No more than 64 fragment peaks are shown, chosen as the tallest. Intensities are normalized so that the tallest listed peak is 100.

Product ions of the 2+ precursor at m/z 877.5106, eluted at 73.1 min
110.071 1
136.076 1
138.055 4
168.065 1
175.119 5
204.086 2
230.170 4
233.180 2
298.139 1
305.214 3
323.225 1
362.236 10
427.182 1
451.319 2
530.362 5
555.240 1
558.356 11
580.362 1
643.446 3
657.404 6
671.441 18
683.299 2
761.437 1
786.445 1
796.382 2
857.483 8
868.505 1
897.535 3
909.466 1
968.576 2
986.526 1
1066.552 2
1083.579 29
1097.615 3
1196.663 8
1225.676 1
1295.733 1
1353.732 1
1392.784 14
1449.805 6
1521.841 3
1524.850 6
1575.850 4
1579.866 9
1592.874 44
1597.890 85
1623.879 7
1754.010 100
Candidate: (tmtpro)-GPVLPEAEQQLLR (confidence 99%)
Modified residues: a TMTpro tag on the N-terminus
Molecular formula: C72[13C]7H133N19[15N]2O23
Calculated monoisotopic mass: 1753.0059 Da
Mass error: +0.4 ppm
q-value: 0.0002
Precursor neutral mass: 1753.007 Da
Fragment ions: 175.12 is y1; 657.40 is y5; 786.45 is y6; 857.48 is y7; 986.53 is y8; 1083.58 is y9; 1196.66 is y10; 1295.73 is y11; 1392.78 is y12; 362.24 is b1; 558.36 is b3; 671.44 is b4; 897.54 is b6; 968.58 is b7; 1097.62 is b8; 1225.68 is b9; 1353.73 is b10; 1066.55 is y9-NH3; 530.36 is a3; 643.45 is a4; 868.51 is precursor-H2O^2; 1754.01 is precursor; 298.14 is int(PEA); 427.18 is int(PEAE); 555.24 is int(PEAEQ); 683.30 is int(PEAEQQ); 305.21 is tag ion

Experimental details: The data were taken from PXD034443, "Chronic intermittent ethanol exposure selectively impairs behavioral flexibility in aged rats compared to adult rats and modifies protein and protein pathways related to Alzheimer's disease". The sample under study is from Rattus norvegicus. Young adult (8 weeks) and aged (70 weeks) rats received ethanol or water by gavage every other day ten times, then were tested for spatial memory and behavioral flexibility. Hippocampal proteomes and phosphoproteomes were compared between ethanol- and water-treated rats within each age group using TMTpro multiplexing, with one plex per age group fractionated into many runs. Sample details: material: hippocampus; time: young adult (8 weeks old at start); tmt mix: ethanol gavage and water gavage rats; fraction: 21. The protein sample was treated with trypsin for digestion. Acquisition instrument: Q Exactive HF.